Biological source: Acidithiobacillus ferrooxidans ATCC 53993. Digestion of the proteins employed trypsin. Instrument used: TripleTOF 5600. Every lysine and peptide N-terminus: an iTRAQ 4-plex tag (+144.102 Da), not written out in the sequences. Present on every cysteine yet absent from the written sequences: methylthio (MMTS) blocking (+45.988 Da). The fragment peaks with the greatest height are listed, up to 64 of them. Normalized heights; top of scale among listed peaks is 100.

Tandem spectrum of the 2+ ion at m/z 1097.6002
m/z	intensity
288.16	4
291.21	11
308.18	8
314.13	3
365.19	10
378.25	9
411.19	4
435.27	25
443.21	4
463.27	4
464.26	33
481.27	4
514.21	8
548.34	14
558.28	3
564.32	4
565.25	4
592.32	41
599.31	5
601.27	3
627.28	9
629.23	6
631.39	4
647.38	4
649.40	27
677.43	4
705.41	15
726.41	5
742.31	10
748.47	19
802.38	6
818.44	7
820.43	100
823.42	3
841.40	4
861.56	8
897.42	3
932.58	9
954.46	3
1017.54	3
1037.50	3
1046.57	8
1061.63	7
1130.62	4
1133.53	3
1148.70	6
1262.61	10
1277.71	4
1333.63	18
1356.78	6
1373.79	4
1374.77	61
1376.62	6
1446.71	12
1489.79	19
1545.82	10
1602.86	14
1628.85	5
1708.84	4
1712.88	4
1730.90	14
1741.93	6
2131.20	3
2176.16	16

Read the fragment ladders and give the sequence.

Precursor: m/z 1097.6002; charge: 2+; neutral mass: 2193.186 Da.

y series, read from the C-terminus, beginning at water plus a proton (19.018):
y1 291.21: +272.19 = K(+144.10)
y2 378.25: +87.04 = S
y3 435.27: +57.02 = G
y4 548.34: +113.07 = L/I
y5 649.40: +101.06 = T
y6 748.47: +99.07 = V
y7 861.56: +113.09 = L/I
y9 1061.63: +200.07 = a gap (could be A + E, in either order)
y11 1277.71: +216.08 = a gap (could be D + T, or E + S, in either order)
y12 1374.77: +97.06 = P
y13 1489.79: +115.02 = D
y14 1602.86: +113.07 = L/I
y15 1730.90: +128.04 = Q
MH+ - last y ion: 463.29 = residues left unassigned

b series read N-terminus first; origin at a proton (1.007):
b1 308.18: +307.17 = Y with the terminal +144.10
b2 365.19: +57.01 = G
b3 464.26: +99.07 = V
b4 592.32: +128.06 = Q
b5 705.41: +113.09 = L/I
b6 820.43: +115.02 = D
b? 1262.61: +442.18 = residues left unassigned
b? 1333.63: +71.02 = A
b? 1446.71: +113.08 = L/I

b 1262.61 plus y 1061.63 differs from the neutral mass plus two protons by 129.04 = E

Putting the steps together: YGVQLDP<216.08>EALVTLGSK. This is not a full sequence. Any L could be I.

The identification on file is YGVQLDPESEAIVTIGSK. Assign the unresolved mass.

216.08: ES, 216.075 by calculation
Whole peptide: calculated 2193.177 Da, measured 2193.186.

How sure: almost certain
Explained peaks: 291.21 y1 +K; 378.25 y2 +S; 435.27 y3 +G; 548.34 y4 +I; 649.40 y5 +T; 748.47 y6 +V; 861.56 y7 +I; 932.58 y8 +A; 1061.63 y9 +E; 1277.71 y11 +ES; 1374.77 y12 +P; 1489.79 y13 +D; 1602.86 y14 +L; 1730.90 y15 +Q; 308.18 b1 +Y; 365.19 b2 +G; 464.26 b3 +V; 592.32 b4 +Q; 705.41 b5 +L; 820.43 b6 +D; 1262.61 b10; 1333.63 b11 +A; 1446.71 b12 +I; 1545.82 b13 +V; 631.39 y5-18; 1628.85 b14-18; 1741.93 b15-18; 514.21 int PESEA